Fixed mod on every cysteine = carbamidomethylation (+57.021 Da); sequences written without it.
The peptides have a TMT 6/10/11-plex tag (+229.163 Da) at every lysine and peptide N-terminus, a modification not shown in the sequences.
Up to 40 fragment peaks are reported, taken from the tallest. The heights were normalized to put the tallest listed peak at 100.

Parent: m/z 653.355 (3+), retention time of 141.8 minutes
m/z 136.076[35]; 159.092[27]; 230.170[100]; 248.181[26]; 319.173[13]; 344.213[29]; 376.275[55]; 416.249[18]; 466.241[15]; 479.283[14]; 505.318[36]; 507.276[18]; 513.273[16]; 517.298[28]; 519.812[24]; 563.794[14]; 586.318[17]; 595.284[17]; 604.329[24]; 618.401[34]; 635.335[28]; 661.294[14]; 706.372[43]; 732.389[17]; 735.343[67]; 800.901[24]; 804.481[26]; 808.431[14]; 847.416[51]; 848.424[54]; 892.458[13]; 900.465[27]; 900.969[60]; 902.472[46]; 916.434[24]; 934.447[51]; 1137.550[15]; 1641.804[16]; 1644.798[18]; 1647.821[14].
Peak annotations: [(230.170, "tag ion"), (376.275, "y1+"), (706.372, "b5+"), (505.318, "y2+"), (136.076, "imm(Y)"), (618.401, "y3+"), (344.213, "b1+"), (635.335, "b4+"), (159.092, "imm(W)"), (804.481, "y4+"), (507.276, "b2+"), (513.273, "b7++"), (1137.550, "b8-NH3+"), (479.283, "a2+")]
Top candidate: NYAGAYREWLEK [near certain, 99%]
Modifications: only the fixed ones
Molecular formula: C85[13C]8H138N20[15N]2O24
Calculated monoisotopic mass: 1957.0463 Da
Explained intensity: 40%
Cleavages seen: 9 of 11
Protein's organism: Homo sapiens

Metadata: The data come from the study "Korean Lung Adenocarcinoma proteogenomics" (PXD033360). Species of origin: Homo sapiens. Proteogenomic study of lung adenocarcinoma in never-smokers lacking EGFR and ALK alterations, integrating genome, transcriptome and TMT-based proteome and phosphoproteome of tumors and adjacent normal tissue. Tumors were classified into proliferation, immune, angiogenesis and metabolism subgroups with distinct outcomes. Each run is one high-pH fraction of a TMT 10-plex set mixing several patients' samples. Sample conditions: material: lung tissue; clinical group: never-smoker lung adenocarcinoma without EGFR or ALK alteration; extract: tryptic peptides, high-pH reversed-phase fraction, global proteome; fraction: 4. Digestion: trypsin. Instrument used: Q Exactive. Fragmentation used: HCD.